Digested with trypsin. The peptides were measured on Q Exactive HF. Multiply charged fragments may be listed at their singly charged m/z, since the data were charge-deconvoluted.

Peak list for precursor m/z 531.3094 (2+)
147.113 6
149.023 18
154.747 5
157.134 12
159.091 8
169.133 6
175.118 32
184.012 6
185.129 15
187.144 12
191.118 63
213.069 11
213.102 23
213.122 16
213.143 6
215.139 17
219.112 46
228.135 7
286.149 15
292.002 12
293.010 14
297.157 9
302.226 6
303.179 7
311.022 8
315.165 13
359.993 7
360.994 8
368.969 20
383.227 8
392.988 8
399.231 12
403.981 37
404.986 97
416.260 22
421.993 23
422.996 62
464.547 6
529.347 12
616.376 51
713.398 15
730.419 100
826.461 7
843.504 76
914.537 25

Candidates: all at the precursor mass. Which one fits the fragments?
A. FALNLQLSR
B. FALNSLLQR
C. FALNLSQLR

B fits best.

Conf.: confident, 99%
Ion assignments: 730.419 (y6); 843.504 (y7); 191.118 (a2); 616.376 (y5); 219.112 (b2); 175.118 (y1); 914.537 (y8); 416.260 (y3); 713.398 (y6-17); 185.129 (AL internal); 286.149 (y2-17); 315.165 (LNS internal); 157.134 (AL-28 internal); 399.231 (y3-17); 529.347 (y4); 297.157 (LNS-18 internal); 228.135 (LN internal); 303.179 (y2)